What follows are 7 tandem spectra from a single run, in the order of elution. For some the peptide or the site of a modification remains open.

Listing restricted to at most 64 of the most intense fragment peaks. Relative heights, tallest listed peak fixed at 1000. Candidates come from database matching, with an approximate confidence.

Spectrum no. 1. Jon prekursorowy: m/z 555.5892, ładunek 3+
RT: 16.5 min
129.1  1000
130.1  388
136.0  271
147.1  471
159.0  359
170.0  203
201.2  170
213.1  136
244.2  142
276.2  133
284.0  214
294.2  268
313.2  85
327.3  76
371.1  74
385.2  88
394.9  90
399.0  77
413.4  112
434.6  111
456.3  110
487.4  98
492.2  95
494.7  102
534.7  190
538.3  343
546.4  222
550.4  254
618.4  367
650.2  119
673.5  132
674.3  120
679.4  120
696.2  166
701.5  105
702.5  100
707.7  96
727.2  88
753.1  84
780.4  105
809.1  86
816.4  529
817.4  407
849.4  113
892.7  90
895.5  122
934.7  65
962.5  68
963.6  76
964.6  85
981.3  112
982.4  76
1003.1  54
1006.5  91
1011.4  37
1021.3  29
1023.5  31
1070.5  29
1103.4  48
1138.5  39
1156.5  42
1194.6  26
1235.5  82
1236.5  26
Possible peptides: {"WNEPDQDTEAGFKK": 0.98}
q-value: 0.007 | Measured neutral mass: 1663.746 Da
What each peak is:
129.1,y1-H2O
147.1,y1
159.0,immonium W
284.0,b2-NH3
550.4,y5
618.4,y11++
679.4,y6
696.2,b12++
780.4,y7
895.5,y8
1006.5,y9-NH3
1023.5,y9
1138.5,y10
1235.5,y11
1236.5,y11 13C

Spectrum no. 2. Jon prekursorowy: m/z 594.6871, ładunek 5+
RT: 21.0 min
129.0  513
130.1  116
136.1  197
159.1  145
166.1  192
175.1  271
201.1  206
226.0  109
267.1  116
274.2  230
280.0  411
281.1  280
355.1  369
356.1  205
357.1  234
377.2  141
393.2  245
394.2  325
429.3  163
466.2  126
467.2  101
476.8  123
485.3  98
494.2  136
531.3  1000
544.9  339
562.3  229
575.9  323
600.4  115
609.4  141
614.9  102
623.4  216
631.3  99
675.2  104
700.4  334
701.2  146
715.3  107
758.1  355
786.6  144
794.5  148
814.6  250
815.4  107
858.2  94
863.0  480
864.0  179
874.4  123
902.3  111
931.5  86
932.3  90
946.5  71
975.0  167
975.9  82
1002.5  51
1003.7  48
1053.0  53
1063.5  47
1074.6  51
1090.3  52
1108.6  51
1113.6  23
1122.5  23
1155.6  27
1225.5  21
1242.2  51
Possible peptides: {"HENLKENGVSHPIDYRGNDYVEEVR": 0.99}
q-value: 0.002 | Measured neutral mass: 2968.399 Da
What each peak is:
136.1,immonium Y
175.1,y1
267.1,b2
274.2,y2
466.2,a4
494.2,b4
575.9,y14+++
623.4,b11++
631.3,y5
700.4,y11++
758.1,y12++
794.5,y6
814.6,y13++
863.0,y14++
931.5,y15++
975.0,y16++
1053.0,y18++
1063.5,y9-NH3
1108.6,b10

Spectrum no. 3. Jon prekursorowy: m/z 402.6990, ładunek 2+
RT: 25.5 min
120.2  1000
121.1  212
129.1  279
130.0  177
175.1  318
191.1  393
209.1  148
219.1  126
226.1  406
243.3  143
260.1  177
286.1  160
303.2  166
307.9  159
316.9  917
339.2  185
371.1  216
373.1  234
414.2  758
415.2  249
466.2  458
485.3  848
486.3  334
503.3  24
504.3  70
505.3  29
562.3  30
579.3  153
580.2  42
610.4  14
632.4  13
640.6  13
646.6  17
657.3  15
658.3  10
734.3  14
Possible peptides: no peptide assigned
Measured neutral mass: 803.383 Da

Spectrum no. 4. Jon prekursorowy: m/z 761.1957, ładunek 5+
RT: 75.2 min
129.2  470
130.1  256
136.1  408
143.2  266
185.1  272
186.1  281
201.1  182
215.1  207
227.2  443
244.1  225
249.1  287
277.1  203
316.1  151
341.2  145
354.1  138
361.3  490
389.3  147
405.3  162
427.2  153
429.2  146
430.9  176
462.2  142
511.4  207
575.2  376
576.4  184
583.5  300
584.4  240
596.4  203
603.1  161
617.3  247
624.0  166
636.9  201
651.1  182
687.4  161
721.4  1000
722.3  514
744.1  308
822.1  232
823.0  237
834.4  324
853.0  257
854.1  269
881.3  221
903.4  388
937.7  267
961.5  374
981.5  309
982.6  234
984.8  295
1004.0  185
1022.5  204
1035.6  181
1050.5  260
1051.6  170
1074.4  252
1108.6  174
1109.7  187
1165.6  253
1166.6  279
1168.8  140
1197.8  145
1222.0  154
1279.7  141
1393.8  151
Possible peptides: {"FEGKLPLSDSALVREPLDEPEAENPSFLPIHQAR": 0.90}
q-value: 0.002 | Measured neutral mass: 3800.942 Da
What each peak is:
249.1,a2
277.1,b2
316.1,b3-H2O
361.3,y6++
462.2,b4
575.2,b5
576.4,b5 13C
583.5,y10++
721.4,y6
722.3,y6 13C
822.1,b15++
834.4,y7
981.5,y8
982.6,y8 13C
1050.5,y9-H2O
1051.6,y9-H2O 13C
1074.4,b10
1165.6,y10
1197.8,b22++
1279.7,y11

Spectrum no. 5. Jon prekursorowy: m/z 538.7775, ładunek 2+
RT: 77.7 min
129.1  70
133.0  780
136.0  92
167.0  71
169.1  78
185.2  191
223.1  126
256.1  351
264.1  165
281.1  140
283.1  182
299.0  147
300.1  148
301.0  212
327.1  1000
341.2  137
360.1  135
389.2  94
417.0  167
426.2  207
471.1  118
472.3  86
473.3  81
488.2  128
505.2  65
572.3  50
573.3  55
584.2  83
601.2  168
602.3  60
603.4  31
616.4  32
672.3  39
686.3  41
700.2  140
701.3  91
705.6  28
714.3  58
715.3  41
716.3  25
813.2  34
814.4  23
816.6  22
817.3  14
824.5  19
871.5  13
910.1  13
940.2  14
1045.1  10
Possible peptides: {"LVQMEVLMN": 0.90}
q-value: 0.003 | Measured neutral mass: 1075.540 Da
What each peak is:
133.0,y1
185.2,a2
264.1,y2
341.2,b3
360.1,y3-NH3
472.3,b4
573.3,a5
584.2,b5-NH3
601.2,b5
602.3,b5 13C
672.3,a6
700.2,b6

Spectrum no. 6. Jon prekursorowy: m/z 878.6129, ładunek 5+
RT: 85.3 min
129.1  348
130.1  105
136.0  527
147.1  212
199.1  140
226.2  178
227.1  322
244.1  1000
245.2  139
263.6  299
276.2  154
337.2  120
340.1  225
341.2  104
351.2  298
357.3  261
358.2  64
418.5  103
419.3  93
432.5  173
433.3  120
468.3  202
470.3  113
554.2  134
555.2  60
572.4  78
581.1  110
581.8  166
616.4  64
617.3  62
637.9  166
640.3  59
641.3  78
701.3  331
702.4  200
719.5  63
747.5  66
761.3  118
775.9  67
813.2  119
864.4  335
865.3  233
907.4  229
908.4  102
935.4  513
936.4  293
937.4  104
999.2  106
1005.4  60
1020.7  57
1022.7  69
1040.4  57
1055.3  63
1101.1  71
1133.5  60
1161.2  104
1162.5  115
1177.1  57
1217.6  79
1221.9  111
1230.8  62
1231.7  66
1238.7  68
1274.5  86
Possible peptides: none found
Measured neutral mass: 4388.028 Da

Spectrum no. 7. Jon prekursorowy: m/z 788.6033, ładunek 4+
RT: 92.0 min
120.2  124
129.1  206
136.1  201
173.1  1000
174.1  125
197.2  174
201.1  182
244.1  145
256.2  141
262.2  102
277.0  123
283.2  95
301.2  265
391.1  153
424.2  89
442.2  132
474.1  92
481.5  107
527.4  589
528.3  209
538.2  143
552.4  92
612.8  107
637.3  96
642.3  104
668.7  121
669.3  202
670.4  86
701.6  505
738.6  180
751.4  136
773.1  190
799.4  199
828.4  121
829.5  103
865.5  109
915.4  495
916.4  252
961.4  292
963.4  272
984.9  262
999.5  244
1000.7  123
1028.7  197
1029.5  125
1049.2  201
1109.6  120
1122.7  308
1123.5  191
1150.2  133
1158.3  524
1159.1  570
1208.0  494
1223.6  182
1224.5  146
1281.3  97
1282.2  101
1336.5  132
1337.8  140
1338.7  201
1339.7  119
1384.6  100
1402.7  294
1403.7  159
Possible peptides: no reliable match
Measured neutral mass: 3150.384 Da

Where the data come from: Source species: Xenopus laevis. Conditions of this sample: material: egg extract; extract: biotinylated H3.3 N-terminal tail peptide pull-down, streptavidin beads. Proteolysis: trypsin. Instrument = Orbitrap Fusion; fragmentation = HCD. Expect fragment mass errors of up to 0.5 m/z.